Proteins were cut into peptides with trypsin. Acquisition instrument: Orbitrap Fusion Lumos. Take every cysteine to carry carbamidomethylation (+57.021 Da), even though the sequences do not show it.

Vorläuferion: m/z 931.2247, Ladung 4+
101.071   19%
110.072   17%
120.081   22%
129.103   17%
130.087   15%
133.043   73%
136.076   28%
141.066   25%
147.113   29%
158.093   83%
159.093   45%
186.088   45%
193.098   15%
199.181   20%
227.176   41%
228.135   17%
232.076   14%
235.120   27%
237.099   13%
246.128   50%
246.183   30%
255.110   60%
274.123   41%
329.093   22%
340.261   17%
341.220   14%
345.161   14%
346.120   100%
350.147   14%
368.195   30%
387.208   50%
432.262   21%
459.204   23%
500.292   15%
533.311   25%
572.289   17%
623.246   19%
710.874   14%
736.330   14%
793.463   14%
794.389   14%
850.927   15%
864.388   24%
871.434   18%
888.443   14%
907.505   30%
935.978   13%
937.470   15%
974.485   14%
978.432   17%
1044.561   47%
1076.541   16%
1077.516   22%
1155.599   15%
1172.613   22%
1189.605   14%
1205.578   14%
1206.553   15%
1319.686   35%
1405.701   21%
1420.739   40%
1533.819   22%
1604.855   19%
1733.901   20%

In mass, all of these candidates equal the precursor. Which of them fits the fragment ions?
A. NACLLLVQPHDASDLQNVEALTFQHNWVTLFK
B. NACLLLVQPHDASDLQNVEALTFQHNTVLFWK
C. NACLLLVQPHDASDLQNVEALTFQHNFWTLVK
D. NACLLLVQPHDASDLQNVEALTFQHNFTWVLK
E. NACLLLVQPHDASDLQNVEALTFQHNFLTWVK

Option E. Totals of matched b and y ions: 18 for A, 18 for B, 19 for C, 18 for D and 21 for E.

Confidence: 99%
Assignments:
- Q immonium, 101.071
- H immonium, 110.072
- F immonium, 120.081
- y1-H2O, 129.103
- y1-NH3, 130.087
- C(cam) immonium, 133.043
- y1, 147.113
- a2, 158.093
- W immonium, 159.093
- b2, 186.088
- internal LL-CO, 199.181
- internal LL, 227.176
- internal VQ, 228.135
- internal AC, 232.076
- internal PH, 235.120
- internal CL-CO, 246.128
- y2, 246.183
- internal CL, 274.123
- b3-NH3, 329.093
- internal LLL, 340.261
- internal LVQ, 341.220
- internal ACL, 345.161
- b3, 346.120
- internal PHD, 350.147
- internal CLL, 387.208
- y3, 432.262
- b4, 459.204
- internal CLLL, 500.292
- y4, 533.311
- b5, 572.289
- internal PHDASD, 623.246
- y11(2+), 710.874
- y6, 793.463
- b16(2+), 888.443
- y7, 907.505
- y24(3+), 937.470
- y8, 1044.561
- y9-NH3, 1155.599
- y9, 1172.613
- y10, 1319.686
- y24(2+), 1405.701
- y11, 1420.739
- y12, 1533.819
- y13, 1604.855
- y14, 1733.901